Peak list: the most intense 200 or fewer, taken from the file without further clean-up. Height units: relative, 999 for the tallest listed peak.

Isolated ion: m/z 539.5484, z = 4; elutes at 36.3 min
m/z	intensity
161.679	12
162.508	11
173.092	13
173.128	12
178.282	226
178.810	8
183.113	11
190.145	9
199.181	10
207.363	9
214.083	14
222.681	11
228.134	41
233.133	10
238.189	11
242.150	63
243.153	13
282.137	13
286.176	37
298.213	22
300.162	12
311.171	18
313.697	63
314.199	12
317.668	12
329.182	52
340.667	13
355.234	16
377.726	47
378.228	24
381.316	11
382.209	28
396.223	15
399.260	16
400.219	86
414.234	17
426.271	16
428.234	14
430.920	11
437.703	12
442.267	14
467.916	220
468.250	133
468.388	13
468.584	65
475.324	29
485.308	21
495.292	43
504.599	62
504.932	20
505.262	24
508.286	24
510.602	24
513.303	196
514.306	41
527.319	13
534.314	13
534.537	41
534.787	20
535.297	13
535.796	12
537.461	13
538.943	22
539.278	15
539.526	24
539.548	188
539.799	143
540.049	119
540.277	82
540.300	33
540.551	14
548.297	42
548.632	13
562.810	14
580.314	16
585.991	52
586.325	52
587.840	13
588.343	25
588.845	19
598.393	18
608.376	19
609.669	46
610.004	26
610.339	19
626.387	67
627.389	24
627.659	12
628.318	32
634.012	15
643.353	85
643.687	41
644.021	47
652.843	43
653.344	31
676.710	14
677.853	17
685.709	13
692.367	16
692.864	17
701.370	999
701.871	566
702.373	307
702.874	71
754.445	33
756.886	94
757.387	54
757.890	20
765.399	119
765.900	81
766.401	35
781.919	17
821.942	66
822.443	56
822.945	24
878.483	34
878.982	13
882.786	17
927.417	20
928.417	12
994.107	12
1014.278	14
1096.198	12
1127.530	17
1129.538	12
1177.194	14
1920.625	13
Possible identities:
  AGVTAIIQPGGSIRDEDSIKK	0.90
Molecular formula: C92H159N27O32
Error: +0.0 ppm
Intensity explained: 78%
Bonds covered: 8 of 20
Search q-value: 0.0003
Protein match: Bifunctional purine biosynthesis protein PurH (purH, P12048)
Residues whose order the peaks leave open: A1-V3, G10-D17, S18-K21
Marked peaks:
173.092	internal-TA
228.134	b3
242.150	internal-IQ
243.153	internal-IQ 13C
286.176	internal-TAI
298.213	internal-AII
311.171	b4-H2O
329.182	b4
355.234	internal-IIQ
382.209	b5-H2O
396.223	internal-IQPG
399.260	internal-TAII
400.219	b5
426.271	internal-AIIQ
467.916	y13(3+)
468.250	y13(3+) 13C
468.584	y13(3+) 13C2
475.324	y4
485.308	a6
495.292	b6-H2O
510.602	y14(3+)
513.303	b6
514.306	b6 13C
535.297	prec-NH3(4+)
539.548	prec(4+)
539.799	prec(4+) 13C
540.049	prec(4+) 13C2
540.300	prec(4+) 13C3
548.297	y15(3+)
548.632	y15(3+) 13C
585.991	y16(3+)
586.325	y16(3+) 13C
598.393	a7
608.376	b7-H2O
609.669	y17(3+)
610.004	y17(3+) 13C
610.339	y17(3+) 13C2
626.387	b7
627.389	b7 13C
643.353	y18(3+)
643.687	y18(3+) 13C
644.021	y18(3+) 13C2
652.843	y12(2+)
653.344	y12(2+) 13C
692.367	y13-H2O(2+)
692.864	y13-NH3(2+)
701.370	y13(2+)
701.871	y13(2+) 13C
702.373	y13(2+) 13C2
702.874	y13(2+) 13C3
754.445	b8
756.886	y14-NH3(2+)
757.387	y14-NH3(2+) 13C
757.890	y14-NH3(2+) 13C2
765.399	y14(2+)
765.900	y14(2+) 13C
766.401	y14(2+) 13C2
821.942	y15(2+)
822.443	y15(2+) 13C
822.945	y15(2+) 13C2
878.483	y16(2+)
878.982	y16(2+) 13C

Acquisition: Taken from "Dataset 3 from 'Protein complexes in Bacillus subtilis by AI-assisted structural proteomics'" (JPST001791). Sample species: Bacillus subtilis subsp. subtilis str. 168. Recorded for this sample: strain: 168; material: cells, soluble proteome; treatment: in-cell crosslinking with DSSO; extract: crosslinked peptides enriched by cation exchange and size exclusion chromatography. Digestion was done with trypsin. For these measurements the instrument was Orbitrap Fusion Lumos.